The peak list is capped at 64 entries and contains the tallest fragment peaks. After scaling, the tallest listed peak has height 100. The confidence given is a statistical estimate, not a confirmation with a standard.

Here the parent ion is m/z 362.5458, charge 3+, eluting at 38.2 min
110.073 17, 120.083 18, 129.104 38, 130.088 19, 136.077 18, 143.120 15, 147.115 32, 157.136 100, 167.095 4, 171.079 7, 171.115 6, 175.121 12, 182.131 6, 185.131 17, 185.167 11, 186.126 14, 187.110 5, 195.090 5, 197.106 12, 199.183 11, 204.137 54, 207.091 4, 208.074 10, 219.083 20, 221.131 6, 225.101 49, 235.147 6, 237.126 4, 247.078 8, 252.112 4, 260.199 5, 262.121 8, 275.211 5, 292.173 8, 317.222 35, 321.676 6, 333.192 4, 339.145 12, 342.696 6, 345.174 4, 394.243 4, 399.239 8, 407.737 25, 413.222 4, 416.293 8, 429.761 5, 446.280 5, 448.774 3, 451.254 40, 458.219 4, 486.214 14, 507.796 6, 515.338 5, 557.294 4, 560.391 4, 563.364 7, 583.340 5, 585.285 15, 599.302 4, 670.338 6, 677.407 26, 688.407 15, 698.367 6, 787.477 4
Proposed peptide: AISHNFVLGK
Confidence: very high, 99%
Calculated monoisotopic mass: 1084.6029 Da
Cleavages seen: 9 of 9
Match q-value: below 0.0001
From protein: Ribonuclease HIII (rnhC, A0AB35FXJ4)
Protein positions: 179-188
Taxon: Leuconostoc gelidum
Order not fixed by the main ion series: none
Marked peaks:
a2: 157.136
y2: 204.137
internal SH: 225.101
y8 2+: 451.254
y1-H2O: 129.104
y3: 317.222
y1: 147.115
y6: 677.407
y7 2+: 407.737
y1-NH3: 130.088
Imm-F: 120.083
Imm-H: 110.073
b2: 185.131
internal LG-CO: 143.120
y2-H2O: 186.126
internal SHNF: 486.214
internal SHN: 339.145
internal SH-CO: 197.106
y4: 416.293
internal NF: 262.121
y5: 563.364
internal LG: 171.115
b6: 670.338
y9 2+: 507.796
y2-NH3: 187.110
internal HN: 252.112
internal SH-H2O: 207.091

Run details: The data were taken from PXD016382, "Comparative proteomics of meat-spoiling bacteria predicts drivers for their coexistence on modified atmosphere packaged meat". Sample details: material: bacterial cells; medium: meat simulation medium; time: exponential growth phase. The protease here was trypsin. Setup: Q Exactive HF-X, HCD.